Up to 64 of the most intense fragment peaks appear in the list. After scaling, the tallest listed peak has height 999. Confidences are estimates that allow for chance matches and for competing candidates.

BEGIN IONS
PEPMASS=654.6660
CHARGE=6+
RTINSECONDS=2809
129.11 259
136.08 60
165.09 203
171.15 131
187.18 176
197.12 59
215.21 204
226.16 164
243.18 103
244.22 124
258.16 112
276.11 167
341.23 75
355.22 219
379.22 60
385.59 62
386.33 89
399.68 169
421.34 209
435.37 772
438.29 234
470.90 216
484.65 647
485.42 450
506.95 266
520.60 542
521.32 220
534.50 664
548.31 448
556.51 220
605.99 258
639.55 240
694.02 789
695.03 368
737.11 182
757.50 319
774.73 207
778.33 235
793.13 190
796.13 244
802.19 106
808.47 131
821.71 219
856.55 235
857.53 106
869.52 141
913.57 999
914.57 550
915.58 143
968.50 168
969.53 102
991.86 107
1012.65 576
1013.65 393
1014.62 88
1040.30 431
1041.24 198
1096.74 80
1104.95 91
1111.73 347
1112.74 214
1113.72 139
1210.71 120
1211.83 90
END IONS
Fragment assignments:
- y2, 244.22
- y3, 341.23
- y3++, 171.15
- y4, 438.29
- y6, 757.50
- y6++, 379.22
- y7, 856.55
- y8, 913.57
- y9, 1012.65
- y9++, 506.95
- y10, 1111.73
- y10++, 556.51
- y11, 1210.71
- y11++, 605.99
- y17++, 991.86
- y18++, 1040.30
- y18+++, 694.02
- y19+++, 737.11
- y20+++, 774.73
- y21+++, 808.47
- b2, 276.11
- b6, 778.33
- y1-H2O, 129.11
- y2-H2O, 226.16
- y4-NH3, 421.34
- b2-H2O, 258.16
- b13++ or y21-H2O+++, 802.19
- imm(Y), 136.08
- y7 13C, 857.53
- y8 13C, 914.57
- y9 13C, 1013.65
- y10 13C, 1112.74
First choice: M(ox)QQENMKPQEQLTLEPYERDHAVVVGVYRPPPK, 90%; alternatively MQQENM(ox)KPQEQLTLEPYERDHAVVVGVYRPPPK, 5%
Too few site-determining ions to place the modification firmly.
Calculated monoisotopic mass: 3921.9506 Da; Precursor mass error: +0.4 ppm; Matched intensity: 52%; From protein: rRNA 2'-O-methyltransferase fibrillarin (FBL, P22087); Position in protein: 286-318; Taxon: Homo sapiens; Residues the ladder does not order: M1-Q2, Q3-M6, K7-L12, Y17-A22, Y28-R29, P32-K33

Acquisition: The sample analysed here came from Homo sapiens. Experimental condition: strain: HEK293T; material: cells; extract: GFP-Trap immunoprecipitate, on-bead tryptic digest. Protease for the digest: trypsin. Precursors were fragmented using HCD; instrument: Orbitrap Fusion. Fragments were measured at unit resolution, so match them within 0.5 m/z.